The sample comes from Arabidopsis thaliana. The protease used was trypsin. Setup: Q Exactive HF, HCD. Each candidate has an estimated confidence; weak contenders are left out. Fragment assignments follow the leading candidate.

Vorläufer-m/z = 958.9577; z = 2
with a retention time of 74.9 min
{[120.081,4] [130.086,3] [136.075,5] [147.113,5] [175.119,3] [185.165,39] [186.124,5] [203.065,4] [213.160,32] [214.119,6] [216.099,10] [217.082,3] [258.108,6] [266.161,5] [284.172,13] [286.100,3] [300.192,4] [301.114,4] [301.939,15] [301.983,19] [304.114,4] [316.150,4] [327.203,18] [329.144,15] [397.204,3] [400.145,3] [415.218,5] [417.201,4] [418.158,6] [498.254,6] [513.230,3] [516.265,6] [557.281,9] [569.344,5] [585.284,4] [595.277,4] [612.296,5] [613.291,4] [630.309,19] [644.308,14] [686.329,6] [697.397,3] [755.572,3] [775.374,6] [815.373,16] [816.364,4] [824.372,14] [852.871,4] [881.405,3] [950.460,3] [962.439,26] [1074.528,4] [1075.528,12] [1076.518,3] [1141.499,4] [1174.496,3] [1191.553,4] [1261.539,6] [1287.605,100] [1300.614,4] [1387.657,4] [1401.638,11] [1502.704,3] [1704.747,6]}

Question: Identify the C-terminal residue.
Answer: Lysine (K).

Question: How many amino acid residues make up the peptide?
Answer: Residues: 16.

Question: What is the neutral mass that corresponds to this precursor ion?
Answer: 1915.901 Da, which is the difference m/z − 1.00728 multiplied by 2.

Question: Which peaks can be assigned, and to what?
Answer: immonium F 120.081, y1-NH3 130.086, y1 147.113, a2 185.165, int SD 203.065, b2 213.160, int TN 216.099, int DT 217.082, y2-H2O 266.161, y2 284.172, b3 300.192, int SDT 304.114, int LSD 316.150, b4-H2O 397.204, b4 415.218, int LSDT 417.201, int SDTN 418.158, b5-H2O 498.254, b5 516.265, y4 557.281, b6-H2O 612.296, b6 630.309, y10 2+ 644.308, y5 686.329, y6 815.373, b8-H2O 824.372, y14 2+ 852.871, y7 962.439, y8 1075.528, y10 1287.605, y11 1401.638, y12 1502.704, y14 1704.747

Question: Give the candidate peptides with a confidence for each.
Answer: VLSDTNPDLFEEC(cam)LHK [confident, 99%]

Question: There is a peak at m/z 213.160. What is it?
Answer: m/z 213.160 represents b2, namely the first 2 residues (VL), charge 1+.

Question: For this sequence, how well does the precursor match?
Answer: The calculated value is m/z 958.9566, and the resulting error is +1.2 ppm.

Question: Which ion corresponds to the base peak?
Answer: m/z 1287.605 is identified as y10, representing the last 10 residues (PDLFEECLHK), charge 1+.